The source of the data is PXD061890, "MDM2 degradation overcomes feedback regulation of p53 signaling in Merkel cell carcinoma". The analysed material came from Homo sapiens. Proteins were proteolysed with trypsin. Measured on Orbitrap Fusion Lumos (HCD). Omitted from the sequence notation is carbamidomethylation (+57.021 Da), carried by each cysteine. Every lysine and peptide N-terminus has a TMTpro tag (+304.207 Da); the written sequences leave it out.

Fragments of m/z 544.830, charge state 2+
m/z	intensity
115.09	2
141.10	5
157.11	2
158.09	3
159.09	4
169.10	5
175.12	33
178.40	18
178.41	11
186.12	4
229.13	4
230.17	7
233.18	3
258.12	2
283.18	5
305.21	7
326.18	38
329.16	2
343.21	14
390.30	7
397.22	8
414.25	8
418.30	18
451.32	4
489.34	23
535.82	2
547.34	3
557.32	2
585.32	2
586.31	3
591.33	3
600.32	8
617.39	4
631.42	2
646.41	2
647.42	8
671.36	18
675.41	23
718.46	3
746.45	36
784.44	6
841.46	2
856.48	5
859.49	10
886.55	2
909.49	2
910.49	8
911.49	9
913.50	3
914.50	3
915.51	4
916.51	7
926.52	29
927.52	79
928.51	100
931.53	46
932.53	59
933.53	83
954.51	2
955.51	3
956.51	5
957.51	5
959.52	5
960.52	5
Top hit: LAWAPAR [99%]
Mods: only the fixed ones | Molecular formula: C45[13C]7H82N12[15N]2O11 | Matched intensity: 32% | Bond coverage: 5 of 6 | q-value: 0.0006 | Source protein: WD repeat-containing protein 43 (WDR43, Q15061) | Specificity: one end was not made by the enzyme | Order taken from the database: P5-A6
Peaks accounted for:
157.11 y1-H2O
158.09 y1-NH3
159.09 immonium W
175.12 y1
229.13 y2-NH3
305.21 cleaved tag
326.18 y3-NH3
329.16 int AWA
343.21 y3
390.30 a1
397.22 y4-NH3
414.25 y4
418.30 b1
489.34 b2
535.82 prec-H2O²⁺
600.32 y5
647.42 a3
671.36 y6
675.41 b3
718.46 a4
746.45 b4